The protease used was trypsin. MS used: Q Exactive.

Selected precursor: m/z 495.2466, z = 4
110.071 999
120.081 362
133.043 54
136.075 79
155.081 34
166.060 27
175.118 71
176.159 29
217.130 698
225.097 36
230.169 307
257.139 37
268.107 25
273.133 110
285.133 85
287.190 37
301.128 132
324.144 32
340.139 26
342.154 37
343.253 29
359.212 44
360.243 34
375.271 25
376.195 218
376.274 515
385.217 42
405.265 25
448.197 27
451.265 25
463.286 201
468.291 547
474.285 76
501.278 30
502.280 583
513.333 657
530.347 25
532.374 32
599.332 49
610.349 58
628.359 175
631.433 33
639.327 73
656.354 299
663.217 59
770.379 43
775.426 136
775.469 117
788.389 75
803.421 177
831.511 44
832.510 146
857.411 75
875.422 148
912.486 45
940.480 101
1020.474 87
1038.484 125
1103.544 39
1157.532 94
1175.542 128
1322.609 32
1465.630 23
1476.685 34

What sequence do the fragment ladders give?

Precursor neutral mass is 1976.957 Da (m/z 495.2466, charge state 4+).

y series read C-terminus first; origin at water plus a proton (19.018):
y1 376.274: +357.256 = K(+229.16)
y2 513.333: +137.059 = H
y3 628.359: +115.026 = possibly D
y4 788.389: +160.030 = C(+57.02)
y5 875.422: +87.033 = S
y6 1038.484: +163.062 = Y
y7 1175.542: +137.058 = H
y8 1322.609: +147.067 = F
y10 1476.685: +154.076 = tentatively G + P, order unknown
From the last y ion to the whole peptide (MH+): 501.28 = a stretch of undetermined residues

We read the b series from the N-terminus, starting from a proton (1.007):
b1 287.190: +286.183 = G with the terminal +229.16
b3 502.280: +215.090 = tentatively N + T, or Q + S, order unknown
b4 599.332: +97.052 = P
b5 656.354: +57.022 = G
b6 803.421: +147.067 = F
b7 940.480: +137.059 = H
b8 1103.544: +163.064 = Y
b? 1465.630: +362.086 = a stretch of undetermined residues
Mass difference, last b ion to MH+ minus H2O: 494.32 = tentatively H + K(+229.16), order unknown

That gives (tmt)-G[215.090 Da]PGFHYSC(cam)[115.026 Da]HK(tmt); these steps do not settle the rest.

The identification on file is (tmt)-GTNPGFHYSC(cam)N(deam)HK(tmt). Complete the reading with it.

Gap 215.090 -> TN (215.091)
Gap 115.026 -> N(deam) (115.027)
The whole peptide comes to 1976.957 Da, against 1976.957 measured.

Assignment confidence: secure, 99%
Annotation: 110.071 immonium H, 513.333 y(2)+, 502.280 b(3)+, 376.274 y(1)+, 120.081 immonium F, 230.169 whole tag, 656.354 b(5)+, 803.421 b(6)+, 628.359 y(3)+, 875.422 y(5)+, 775.426 a(6)+, 301.128 internal HY, 1175.542 y(7)+, 1038.484 y(6)+, 273.133 internal HY-CO, 940.480 b(7)+, 1157.532 y(7)-H2O+, 1020.474 y(6)-H2O+, 285.133 internal FH, 136.075 immonium Y, 474.285 a(3)+, 857.411 y(5)-H2O+, 788.389 y(4)+, 639.327 b(5)-NH3+, 610.349 y(3)-H2O+, 133.043 immonium C(cam), 599.332 b(4)+, 912.486 a(7)+, 770.379 y(4)-H2O+, 1103.544 b(8)+, 287.190 b(1)+, 257.139 internal FH-CO, 342.154 internal GFH, 1476.685 y(10)+, 360.243 a(2)+, 155.081 internal PG, 1322.609 y(8)+, 448.197 internal FHY, 1465.630 b(11)+